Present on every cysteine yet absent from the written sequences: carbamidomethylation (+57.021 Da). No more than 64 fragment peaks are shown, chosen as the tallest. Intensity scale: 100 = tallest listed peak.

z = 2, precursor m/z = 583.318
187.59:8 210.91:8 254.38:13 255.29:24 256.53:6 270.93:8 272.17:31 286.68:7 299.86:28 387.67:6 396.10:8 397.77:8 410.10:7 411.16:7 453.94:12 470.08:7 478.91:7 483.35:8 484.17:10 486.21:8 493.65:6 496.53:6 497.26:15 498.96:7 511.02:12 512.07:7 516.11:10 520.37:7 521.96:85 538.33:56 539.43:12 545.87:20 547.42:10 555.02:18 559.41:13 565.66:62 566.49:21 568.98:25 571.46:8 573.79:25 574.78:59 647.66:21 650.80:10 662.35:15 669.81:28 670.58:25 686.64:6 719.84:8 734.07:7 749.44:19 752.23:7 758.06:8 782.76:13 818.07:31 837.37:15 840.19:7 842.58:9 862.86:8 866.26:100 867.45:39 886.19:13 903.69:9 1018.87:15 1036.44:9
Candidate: WINTLYLDK (probable, 85%)
PTMs: none
Calculated monoisotopic mass: 1164.6179 Da
Bonds covered: 3 of 8
Protein's organism: Akkermansia muciniphila
Order taken from the database: W1-I2, T4-L5, Y6-K9
Fragment matches: 272.17 a2; 299.86 b2; 396.10 b3-H2O; 538.33 y4; 539.43 y4 M+1; 752.23 y6; 866.26 y7; 867.45 y7 M+1; 886.19 b7-H2O

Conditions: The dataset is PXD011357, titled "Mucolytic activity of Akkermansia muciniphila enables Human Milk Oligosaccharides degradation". The sample was taken from Akkermansia muciniphila ATCC BAA-835. Conditions of this sample: strain: Muc T (ATCC BAA-835); material: cells; genotype: wild type; medium: basal medium with 0.5% purified mucin; time: 15 h. Enzyme: trypsin. Fragmentation: CID; instrument: LTQ Orbitrap. MS2 resolution: low (0.5 m/z tolerance).